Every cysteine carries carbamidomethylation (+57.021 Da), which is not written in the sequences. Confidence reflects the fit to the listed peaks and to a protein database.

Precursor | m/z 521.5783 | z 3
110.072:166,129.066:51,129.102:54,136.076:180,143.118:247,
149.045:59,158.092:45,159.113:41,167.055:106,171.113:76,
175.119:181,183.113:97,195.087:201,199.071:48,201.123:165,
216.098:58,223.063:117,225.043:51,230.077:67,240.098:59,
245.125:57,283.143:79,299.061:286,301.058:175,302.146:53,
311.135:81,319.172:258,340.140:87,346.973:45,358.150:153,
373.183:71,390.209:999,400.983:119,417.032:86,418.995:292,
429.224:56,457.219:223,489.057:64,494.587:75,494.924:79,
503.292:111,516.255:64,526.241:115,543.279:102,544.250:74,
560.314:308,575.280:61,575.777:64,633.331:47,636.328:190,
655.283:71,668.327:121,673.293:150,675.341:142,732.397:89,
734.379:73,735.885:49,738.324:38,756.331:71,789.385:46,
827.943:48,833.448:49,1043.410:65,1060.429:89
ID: HGYVSETNDGIAGSR
Chance of being right: 99%
PTMs: none
Mass error: +0.6 ppm
Matched intensity: 59%
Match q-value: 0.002
Protein: GlcNAc-binding protein A (gbpA, B6EQB6)
Residues: 25-39
Neutral mass: 1561.713 Da
Order not fixed by the main ion series: H1-G2, G13-S14
Annotation: 390.209 is y4, 560.314 is y6, 319.172 is y3, 143.118 is GI-CO internal, 457.219 is b4, 195.087 is b2, 175.119 is y1, 136.076 is Y immonium, 110.072 is H immonium, 358.150 is b3, 673.293 is b6, 675.341 is y7, 526.241 is b5-H2O, 503.292 is y5, 1060.429 is b10, 340.140 is b3-H2O, 171.113 is GI internal, 544.250 is b5, 756.331 is b7-H2O, 373.183 is y4-NH3, 655.283 is b6-H2O, 230.077 is ND internal, 1043.410 is b10-NH3, 516.255 is a5, 216.098 is TN internal, 245.125 is y2-NH3, 429.224 is a4, 302.146 is y3-NH3, 129.066 is AG internal, 789.385 is y8, 158.092 is y1-NH3

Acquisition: The sample under study is from Aliivibrio salmonicida LFI1238. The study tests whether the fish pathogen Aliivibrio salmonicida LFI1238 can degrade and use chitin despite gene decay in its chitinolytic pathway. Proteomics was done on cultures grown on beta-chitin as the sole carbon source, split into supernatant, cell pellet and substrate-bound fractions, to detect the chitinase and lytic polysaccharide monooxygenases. Experimental condition: strain: LFI1238; medium: minimal medium with 1% beta-chitin as sole carbon source; time: mid-exponential phase. Enzyme used for proteolysis: trypsin. Acquisition details: instrument Q Exactive, fragmentation HCD.